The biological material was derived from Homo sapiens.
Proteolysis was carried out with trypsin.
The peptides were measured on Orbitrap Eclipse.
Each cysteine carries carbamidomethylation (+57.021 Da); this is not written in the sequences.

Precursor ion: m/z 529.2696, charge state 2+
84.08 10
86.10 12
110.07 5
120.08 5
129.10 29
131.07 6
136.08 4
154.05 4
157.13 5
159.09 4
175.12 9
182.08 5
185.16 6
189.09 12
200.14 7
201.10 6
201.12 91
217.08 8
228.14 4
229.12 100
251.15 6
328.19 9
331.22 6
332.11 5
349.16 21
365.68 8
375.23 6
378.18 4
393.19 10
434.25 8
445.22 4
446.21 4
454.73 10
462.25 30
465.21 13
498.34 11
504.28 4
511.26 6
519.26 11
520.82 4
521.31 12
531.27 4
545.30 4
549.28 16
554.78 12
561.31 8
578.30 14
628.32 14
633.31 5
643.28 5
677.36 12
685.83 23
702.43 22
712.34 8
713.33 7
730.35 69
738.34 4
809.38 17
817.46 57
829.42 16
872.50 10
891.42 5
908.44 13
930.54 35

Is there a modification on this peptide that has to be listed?
No reportable modification.

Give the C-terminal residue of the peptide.
That is tyrosine (Y).

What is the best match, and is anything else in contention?
DLVPNHLSY (confidence 0.98)

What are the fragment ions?
* 86.10 = immonium L/I
* 110.07 = immonium H
* 136.08 = immonium Y
* 182.08 = y1
* 201.12 = a2
* 229.12 = b2
* 328.19 = b3
* 349.16 = internal PNH
* 365.68 = y6 2+
* 462.25 = internal PNHL
* 519.26 = y4
* 549.28 = internal PNHLS
* 712.34 = y6-H2O
* 713.33 = y6-NH3
* 730.35 = y6
* 829.42 = y7

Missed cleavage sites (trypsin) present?
None present.